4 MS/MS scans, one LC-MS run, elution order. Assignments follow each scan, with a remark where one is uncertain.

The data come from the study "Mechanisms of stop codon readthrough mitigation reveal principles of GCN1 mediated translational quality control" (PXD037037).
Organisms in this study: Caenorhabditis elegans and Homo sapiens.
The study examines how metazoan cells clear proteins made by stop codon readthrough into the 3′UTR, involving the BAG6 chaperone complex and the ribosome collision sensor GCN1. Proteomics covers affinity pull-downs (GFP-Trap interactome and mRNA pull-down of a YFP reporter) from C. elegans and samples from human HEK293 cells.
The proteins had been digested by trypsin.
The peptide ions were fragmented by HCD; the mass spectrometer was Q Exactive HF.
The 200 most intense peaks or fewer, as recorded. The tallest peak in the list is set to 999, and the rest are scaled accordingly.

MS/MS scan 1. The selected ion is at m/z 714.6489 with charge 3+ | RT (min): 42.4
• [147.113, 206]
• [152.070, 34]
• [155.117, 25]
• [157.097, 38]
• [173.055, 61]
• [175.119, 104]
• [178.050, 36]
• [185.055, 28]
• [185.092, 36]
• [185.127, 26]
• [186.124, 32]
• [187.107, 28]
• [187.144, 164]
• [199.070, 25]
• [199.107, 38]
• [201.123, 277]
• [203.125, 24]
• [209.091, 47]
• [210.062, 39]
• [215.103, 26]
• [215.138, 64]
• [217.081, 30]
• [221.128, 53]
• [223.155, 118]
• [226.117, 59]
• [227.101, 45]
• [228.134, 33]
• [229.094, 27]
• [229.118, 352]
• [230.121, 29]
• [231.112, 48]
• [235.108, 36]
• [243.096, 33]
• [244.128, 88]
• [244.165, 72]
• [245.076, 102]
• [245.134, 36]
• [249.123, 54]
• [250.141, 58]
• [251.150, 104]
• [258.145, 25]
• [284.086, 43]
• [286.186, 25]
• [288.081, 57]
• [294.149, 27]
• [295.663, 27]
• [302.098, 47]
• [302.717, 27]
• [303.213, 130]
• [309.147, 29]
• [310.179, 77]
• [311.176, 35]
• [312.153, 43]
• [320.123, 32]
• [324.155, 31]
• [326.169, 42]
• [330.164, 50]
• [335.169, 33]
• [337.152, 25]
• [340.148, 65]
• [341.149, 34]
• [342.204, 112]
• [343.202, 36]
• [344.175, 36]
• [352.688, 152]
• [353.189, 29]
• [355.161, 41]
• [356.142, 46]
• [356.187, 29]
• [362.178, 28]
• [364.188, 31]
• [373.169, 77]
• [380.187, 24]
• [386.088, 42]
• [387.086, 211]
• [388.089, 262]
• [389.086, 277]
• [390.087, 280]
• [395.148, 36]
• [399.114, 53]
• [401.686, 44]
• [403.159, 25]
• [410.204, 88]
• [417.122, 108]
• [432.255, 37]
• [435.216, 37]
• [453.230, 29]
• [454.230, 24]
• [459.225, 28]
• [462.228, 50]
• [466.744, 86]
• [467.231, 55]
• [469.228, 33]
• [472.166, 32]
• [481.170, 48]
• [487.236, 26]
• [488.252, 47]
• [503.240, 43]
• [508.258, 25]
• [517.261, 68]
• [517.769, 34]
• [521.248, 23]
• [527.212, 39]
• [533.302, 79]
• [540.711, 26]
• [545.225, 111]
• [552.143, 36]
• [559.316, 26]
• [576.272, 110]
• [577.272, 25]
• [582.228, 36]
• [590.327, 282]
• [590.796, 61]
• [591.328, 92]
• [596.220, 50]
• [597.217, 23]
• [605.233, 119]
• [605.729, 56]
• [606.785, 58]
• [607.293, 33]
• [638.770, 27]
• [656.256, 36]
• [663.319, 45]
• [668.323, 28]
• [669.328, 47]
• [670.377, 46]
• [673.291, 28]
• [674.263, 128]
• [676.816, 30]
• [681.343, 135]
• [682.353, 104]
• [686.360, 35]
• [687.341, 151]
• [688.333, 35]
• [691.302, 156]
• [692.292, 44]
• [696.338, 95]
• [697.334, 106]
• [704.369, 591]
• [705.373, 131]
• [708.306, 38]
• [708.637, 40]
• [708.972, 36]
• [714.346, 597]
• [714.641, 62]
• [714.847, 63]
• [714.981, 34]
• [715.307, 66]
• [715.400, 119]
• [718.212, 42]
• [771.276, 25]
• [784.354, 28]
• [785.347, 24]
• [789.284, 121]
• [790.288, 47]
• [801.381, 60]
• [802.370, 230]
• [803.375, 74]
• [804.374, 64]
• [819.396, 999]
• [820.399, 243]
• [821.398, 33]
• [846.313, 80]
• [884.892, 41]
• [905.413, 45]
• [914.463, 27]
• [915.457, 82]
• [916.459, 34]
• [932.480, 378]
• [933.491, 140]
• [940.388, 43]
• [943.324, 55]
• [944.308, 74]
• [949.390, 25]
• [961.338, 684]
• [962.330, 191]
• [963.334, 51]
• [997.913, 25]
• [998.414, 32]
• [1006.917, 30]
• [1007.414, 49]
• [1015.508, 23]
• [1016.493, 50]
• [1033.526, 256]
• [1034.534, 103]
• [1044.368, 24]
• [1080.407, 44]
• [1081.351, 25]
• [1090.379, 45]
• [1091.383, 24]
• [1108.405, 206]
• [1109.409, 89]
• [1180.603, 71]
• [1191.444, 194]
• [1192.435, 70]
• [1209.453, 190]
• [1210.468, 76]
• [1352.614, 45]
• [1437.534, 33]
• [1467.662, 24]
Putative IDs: {"KDEGDEDGDFTIDNGTERK selected as M+1": 0.99}
Fragment annotation:
ion	m/z
y7+	819.396
b9+	961.338
y6+	704.369
y8+	932.480
internal ID	229.118
y5+	590.327
internal ID-CO	201.123
y9+	1033.526
y7+ isotope	820.399
y7-NH3+	802.370
y1+	147.113
b10+	1108.405
b11-H2O+	1191.444
b11+	1209.453
internal TI-CO	187.144
y6++	352.688
y6-NH3+	687.341
y8+ isotope	933.491
y6+ isotope	705.373
y2+	303.213
b6+	674.263
b7+	789.284
b11++	605.233
b5+	545.225
internal DEGD	417.122
y9+ isotope	1034.534
internal DE	245.076
y5+ isotope	591.328
b10+ isotope	1109.409
b2+	244.128
y7++	410.204
y8++	466.744
y8-NH3+	915.457
b8+	846.313
y4+	533.302
b3+	373.169
y7-NH3+ isotope	803.375
b9-NH3+	944.308
y10+	1180.603
y9++	517.261
internal TI	215.138
y7-NH3+ 2nd isotope	804.374
y10++	590.796
internal GD	173.055
y7-H2O+	801.381
b2-H2O+	226.117
internal DGD	288.081
b11++ isotope	605.729
b9-H2O+	943.324
internal FT	249.123
internal FT-CO	221.128
y9-NH3+	1016.493
b11-H2O++	596.220
internal TID	330.164
y18++ isotope	1007.414
b9++	481.170
internal FT-H2O	231.112
internal DEG	302.098
b7+ isotope	790.288
b3-NH3+	356.142
b2-NH3+	227.101
b10-H2O+	1090.379
y7-NH3++	401.686
a10+	1080.407
y17-H2O++	940.388
internal TID-H2O	312.153
internal DEG-H2O	284.086
b3-H2O+	355.161
y16++	884.892
precursor-H2O+++ isotope	708.637
b5-H2O+	527.212
precursor-H2O+++	708.306
y3+	432.255
b6-H2O+	656.256
b2+ isotope	245.134
precursor-H2O+++ 2nd isotope	708.972
b7++	395.148
y6-NH3++	344.175
y6-H2O+	686.360
y8-NH3+ isotope	916.459
y7+ 2nd isotope	821.398
b9-H2O++	472.166
b18++ isotope	998.414
internal GDF	320.123
y18++	1006.917
y12++	676.816
internal DE-CO	217.081
internal ID isotope	230.121
y6++ isotope	353.189
y12-NH3++	668.323
y5++	295.663
y8-H2O+	914.463
b18++	997.913
b7-H2O+	771.276
y2-NH3+	286.186
y9-H2O++	508.258
y13+	1467.662
b10-H2O+ isotope	1091.383
y9-H2O+	1015.508

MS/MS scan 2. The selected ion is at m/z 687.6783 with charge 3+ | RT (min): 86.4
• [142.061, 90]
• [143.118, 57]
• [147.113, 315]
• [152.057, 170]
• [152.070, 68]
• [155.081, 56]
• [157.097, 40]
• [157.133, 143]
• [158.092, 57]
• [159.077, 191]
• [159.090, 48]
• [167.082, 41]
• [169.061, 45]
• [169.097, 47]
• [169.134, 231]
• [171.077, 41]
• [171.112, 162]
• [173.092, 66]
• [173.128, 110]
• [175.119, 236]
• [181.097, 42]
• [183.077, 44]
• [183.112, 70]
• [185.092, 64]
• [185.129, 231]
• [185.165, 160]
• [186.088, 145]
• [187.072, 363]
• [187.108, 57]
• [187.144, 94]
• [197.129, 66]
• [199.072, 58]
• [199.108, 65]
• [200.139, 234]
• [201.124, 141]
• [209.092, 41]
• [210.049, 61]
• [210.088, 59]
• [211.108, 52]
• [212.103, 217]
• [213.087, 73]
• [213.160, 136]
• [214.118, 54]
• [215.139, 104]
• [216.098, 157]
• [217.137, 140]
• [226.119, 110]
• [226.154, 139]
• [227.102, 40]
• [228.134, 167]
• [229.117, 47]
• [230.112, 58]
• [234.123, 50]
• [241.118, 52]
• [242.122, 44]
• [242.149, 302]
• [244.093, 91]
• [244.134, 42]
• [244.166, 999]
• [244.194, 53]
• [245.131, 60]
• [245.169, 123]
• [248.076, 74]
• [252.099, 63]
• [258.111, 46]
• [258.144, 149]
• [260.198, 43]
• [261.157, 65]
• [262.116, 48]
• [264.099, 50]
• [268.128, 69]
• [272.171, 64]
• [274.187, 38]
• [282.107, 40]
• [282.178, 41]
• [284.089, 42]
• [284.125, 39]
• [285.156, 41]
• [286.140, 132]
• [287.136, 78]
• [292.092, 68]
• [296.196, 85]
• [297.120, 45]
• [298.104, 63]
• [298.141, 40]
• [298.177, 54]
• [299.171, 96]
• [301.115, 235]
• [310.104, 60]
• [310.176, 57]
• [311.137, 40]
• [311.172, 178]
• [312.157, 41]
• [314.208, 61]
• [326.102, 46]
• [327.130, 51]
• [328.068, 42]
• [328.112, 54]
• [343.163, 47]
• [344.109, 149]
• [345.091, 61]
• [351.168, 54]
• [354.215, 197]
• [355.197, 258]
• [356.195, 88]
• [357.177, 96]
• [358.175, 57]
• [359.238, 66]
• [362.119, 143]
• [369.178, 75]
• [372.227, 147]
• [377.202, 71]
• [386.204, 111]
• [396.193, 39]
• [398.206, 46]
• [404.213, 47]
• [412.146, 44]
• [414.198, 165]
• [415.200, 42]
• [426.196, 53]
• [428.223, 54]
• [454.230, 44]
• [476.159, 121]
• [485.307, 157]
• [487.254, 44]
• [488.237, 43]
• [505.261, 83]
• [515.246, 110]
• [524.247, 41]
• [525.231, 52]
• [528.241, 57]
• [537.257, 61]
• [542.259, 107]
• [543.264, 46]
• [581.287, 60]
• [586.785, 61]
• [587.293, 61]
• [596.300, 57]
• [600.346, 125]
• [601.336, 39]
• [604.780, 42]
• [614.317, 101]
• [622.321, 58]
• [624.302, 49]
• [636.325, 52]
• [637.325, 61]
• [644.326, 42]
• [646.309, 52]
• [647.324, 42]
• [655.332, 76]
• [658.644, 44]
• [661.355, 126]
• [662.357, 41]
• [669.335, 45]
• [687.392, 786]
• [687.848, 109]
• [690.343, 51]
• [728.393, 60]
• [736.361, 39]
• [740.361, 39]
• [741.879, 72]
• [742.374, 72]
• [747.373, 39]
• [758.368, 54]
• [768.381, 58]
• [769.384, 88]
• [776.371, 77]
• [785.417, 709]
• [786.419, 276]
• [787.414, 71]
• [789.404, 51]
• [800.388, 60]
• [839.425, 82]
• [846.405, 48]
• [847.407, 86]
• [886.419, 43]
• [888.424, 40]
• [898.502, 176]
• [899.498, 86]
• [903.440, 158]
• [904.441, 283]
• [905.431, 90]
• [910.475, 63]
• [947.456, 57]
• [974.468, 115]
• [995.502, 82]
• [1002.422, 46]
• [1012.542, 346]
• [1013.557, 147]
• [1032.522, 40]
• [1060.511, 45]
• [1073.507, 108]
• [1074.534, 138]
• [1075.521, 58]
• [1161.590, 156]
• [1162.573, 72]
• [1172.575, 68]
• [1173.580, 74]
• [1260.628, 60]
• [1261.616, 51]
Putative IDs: {"DAVPTSTQVSGIGADGVQTEK selected as M+1": 0.99}
Fragment annotation:
ion	m/z
b2+	187.072
y1+	147.113
y9+	904.441
a2+	159.077
y12+	1161.590
a3+	258.144
y11+	1074.534
b3+	286.140
y6+	661.355
y8+	847.407
y4+	505.261
y17++	839.425
y7+	776.371
y3+	377.202
b3-H2O+	268.128
y13+	1260.628
y12++	581.287
b8+	800.388
y13-NH3++	622.321
y7-H2O+	758.368
b2-H2O+	169.061
y4-H2O+	487.254
y4-NH3+	488.237
y9-H2O+	886.419
y6-NH3+	644.326
y4-H2O++	244.134
y6+ isotope	662.357
y15-H2O++	736.361

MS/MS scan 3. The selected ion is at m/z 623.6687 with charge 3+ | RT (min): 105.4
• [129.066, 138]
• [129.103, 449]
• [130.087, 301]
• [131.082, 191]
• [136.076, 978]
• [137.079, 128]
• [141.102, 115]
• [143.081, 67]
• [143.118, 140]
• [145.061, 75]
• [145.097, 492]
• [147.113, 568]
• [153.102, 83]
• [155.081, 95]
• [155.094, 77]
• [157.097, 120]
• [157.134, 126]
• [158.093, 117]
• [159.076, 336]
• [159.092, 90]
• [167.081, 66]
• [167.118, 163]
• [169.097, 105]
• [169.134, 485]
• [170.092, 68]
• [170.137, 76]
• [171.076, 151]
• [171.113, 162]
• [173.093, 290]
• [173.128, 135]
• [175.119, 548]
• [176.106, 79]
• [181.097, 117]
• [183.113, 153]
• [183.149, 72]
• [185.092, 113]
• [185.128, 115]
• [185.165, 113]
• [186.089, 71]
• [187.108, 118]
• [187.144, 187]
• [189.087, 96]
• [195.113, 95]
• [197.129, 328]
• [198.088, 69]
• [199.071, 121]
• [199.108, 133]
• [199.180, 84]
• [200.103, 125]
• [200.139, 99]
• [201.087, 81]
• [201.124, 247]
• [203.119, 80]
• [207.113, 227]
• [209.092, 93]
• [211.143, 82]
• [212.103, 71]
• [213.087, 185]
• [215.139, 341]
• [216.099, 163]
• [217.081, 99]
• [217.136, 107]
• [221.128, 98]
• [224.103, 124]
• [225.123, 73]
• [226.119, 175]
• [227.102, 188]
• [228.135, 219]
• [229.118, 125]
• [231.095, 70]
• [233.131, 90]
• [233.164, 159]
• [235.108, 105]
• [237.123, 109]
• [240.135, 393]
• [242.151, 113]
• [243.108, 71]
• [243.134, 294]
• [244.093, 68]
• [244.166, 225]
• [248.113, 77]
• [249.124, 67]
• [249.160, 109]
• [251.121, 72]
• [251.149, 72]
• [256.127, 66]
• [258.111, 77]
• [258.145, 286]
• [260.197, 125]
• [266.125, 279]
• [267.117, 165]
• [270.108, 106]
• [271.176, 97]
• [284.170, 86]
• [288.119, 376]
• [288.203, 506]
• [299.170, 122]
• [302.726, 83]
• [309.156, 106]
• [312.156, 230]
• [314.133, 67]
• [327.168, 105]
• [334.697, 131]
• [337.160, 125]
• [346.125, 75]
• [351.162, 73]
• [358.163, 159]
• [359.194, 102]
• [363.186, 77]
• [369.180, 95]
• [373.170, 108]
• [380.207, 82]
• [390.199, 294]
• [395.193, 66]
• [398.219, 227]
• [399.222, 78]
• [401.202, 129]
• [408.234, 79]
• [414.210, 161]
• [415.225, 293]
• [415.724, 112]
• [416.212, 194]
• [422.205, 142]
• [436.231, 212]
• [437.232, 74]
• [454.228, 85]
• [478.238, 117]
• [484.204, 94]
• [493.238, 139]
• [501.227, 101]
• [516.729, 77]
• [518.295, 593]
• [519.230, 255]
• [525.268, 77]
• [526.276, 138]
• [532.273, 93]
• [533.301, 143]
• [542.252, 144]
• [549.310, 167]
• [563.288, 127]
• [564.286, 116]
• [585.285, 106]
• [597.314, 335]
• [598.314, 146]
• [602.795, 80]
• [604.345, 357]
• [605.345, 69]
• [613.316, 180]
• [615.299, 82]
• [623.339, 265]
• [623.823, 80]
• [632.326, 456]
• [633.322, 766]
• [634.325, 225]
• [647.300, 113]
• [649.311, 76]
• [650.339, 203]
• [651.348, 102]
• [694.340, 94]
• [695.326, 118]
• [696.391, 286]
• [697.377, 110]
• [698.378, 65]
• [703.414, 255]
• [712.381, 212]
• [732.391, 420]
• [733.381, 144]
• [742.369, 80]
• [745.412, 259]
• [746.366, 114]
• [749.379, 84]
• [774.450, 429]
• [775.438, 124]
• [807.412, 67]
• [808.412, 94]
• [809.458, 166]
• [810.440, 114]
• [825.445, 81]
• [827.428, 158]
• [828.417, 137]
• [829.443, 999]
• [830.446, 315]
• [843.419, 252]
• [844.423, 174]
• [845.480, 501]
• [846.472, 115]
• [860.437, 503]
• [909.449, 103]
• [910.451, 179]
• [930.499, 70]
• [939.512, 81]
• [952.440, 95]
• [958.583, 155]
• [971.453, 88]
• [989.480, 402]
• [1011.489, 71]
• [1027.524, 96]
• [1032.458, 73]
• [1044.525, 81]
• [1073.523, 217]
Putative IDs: unknown

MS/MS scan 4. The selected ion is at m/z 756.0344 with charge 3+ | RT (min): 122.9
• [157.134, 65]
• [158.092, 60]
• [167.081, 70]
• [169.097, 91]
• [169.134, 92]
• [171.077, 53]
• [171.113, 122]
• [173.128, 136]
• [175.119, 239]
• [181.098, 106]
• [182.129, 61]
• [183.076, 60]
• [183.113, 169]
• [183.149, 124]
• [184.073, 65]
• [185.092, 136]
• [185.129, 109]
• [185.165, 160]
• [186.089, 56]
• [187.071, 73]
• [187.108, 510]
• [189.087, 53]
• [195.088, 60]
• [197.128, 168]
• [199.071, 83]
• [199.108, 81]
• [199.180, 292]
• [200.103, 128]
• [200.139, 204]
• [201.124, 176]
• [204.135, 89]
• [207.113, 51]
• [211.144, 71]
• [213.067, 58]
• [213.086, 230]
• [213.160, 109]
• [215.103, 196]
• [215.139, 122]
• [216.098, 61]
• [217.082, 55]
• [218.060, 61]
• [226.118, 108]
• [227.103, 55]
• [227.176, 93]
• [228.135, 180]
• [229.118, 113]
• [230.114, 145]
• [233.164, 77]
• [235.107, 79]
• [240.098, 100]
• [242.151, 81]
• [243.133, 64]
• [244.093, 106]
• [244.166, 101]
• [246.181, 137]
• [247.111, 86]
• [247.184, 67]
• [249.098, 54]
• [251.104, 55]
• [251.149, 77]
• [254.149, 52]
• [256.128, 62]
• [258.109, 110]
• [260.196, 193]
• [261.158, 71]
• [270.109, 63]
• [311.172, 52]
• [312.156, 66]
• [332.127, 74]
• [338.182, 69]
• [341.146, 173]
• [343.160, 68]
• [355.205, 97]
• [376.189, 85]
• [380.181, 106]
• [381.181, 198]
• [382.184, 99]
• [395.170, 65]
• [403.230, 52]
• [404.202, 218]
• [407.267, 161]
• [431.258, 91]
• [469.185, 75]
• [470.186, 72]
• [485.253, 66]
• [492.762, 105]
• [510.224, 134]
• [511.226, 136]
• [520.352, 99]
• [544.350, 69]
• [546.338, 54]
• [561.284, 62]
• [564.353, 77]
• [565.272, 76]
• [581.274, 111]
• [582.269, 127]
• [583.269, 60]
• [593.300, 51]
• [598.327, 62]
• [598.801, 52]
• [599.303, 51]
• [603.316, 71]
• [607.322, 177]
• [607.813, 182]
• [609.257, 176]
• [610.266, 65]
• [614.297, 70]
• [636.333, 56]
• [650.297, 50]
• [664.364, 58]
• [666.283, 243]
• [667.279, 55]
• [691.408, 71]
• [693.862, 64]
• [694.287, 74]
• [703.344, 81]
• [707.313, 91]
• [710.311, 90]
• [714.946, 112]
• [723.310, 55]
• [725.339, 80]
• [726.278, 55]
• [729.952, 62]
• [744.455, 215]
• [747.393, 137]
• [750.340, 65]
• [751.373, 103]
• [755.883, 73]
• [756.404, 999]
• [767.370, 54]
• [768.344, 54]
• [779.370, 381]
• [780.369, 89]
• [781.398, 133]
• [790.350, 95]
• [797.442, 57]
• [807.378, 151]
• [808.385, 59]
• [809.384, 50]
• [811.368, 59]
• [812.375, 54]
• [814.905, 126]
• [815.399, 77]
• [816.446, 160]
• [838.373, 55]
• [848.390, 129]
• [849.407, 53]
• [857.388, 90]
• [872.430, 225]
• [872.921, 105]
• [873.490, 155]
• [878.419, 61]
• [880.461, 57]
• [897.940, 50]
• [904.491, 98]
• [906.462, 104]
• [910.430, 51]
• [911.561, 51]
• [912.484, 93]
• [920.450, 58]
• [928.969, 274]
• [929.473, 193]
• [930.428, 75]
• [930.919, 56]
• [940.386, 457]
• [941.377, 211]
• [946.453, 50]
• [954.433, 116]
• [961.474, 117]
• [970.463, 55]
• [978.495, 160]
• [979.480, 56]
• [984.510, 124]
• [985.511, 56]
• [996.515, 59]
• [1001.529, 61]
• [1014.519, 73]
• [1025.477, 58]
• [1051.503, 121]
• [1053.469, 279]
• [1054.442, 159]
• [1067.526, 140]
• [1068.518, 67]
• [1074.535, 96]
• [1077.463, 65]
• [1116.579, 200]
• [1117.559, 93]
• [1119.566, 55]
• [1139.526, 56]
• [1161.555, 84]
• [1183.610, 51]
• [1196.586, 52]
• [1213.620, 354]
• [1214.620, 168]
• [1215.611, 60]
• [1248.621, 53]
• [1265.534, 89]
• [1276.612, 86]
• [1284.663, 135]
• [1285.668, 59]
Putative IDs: {"DVEQHGIC(+57.02)LPDQESHLFLK selected as M+1": 0.25, "DVEQ(+0.98)HGIC(+57.02)LPDQESHLFLK": 0.15, "DVEQHGIC(+57.02)LPDQ(+0.98)ESHLFLK": 0.05, "something unlisted": 0.55}
Fragment annotation (best match):
ion	m/z
a2+	187.108
b7+	779.370
y10+	1213.620
b6+	666.283
y6+	744.455
y9+	1116.579
b7-H2O++	381.181
b2+	215.103
y2+	260.196
y10++	607.322
b5+	609.257
internal PDQ	341.146
y10+ isotope	1214.620
y3+	407.267
y7+	873.490
y8-NH3+	984.510
b18-NH3++	1051.503
y16++	961.474
y8-NH3++	492.762
a7+	751.373
y4+	520.352
y3++	204.135
b7+ isotope	780.369
internal PDQE	470.186
internal SHL	338.182
internal SHLF	485.253
internal EQH	395.170
y8+	1001.529
y8-NH3+ isotope	985.511
y10-NH3+	1196.586
y10-NH3++	598.801
y10-NH3++ isotope	599.303